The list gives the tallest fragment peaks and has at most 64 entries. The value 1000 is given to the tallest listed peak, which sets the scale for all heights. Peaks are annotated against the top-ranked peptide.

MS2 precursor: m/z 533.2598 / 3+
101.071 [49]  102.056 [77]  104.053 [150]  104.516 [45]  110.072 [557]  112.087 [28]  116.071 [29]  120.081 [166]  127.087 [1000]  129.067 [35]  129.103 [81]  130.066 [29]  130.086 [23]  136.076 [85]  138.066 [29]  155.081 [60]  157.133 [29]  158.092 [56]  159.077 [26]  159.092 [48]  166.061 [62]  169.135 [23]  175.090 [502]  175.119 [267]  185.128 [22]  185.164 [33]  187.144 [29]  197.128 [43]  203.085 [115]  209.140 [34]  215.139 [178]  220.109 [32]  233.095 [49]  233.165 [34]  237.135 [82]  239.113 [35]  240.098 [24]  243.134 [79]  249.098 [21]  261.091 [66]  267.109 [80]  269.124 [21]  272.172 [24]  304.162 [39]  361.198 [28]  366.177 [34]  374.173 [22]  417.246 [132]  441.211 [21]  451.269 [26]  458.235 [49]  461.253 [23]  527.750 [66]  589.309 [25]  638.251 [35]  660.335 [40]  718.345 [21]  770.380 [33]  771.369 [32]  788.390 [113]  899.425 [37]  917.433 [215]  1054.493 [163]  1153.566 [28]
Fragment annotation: y1 175.119, y2 304.162, y3 417.246, y5 660.335, y6 788.390, y7 917.433, y8 1054.493, y8++ 527.750, y9 1153.566, b2 203.085, y1-NH3 158.092, y6-H2O 770.380, y6-NH3 771.369, y7-H2O 899.425, a2 175.090, internal VH-CO 209.140, internal EI-CO 215.139, internal ME-CO 233.095, internal VH 237.135, internal HE-CO 239.113, internal EI 243.134, internal HE-H2O 249.098, internal ME 261.091, internal HE 267.109, internal VHE 366.177, internal MEI 374.173, immonium Q 101.071, immonium E 102.056, immonium M 104.053, immonium H 110.072, immonium R-NH3 112.087
Likeliest peptide: AMEIVHEQQDLER [0.99]
Modified residues: none | Monoisotopic mass: 1596.7566 Da | Precursor mass error: +0.6 ppm | Bond coverage: 9 of 12 | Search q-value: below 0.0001 | Protein match: Carbamoyl phosphate synthase large chain (carB, A0ABR4R870)

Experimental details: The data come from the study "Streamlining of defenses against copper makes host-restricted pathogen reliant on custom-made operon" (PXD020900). Material from Bordetella bronchiseptica was analysed. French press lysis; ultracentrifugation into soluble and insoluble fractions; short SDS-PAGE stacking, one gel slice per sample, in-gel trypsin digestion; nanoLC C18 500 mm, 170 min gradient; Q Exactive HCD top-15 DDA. Recorded for this sample: material: cells; medium: Stainer-Scholte medium. Proteins were proteolysed with trypsin. The measurements were made on Q Exactive.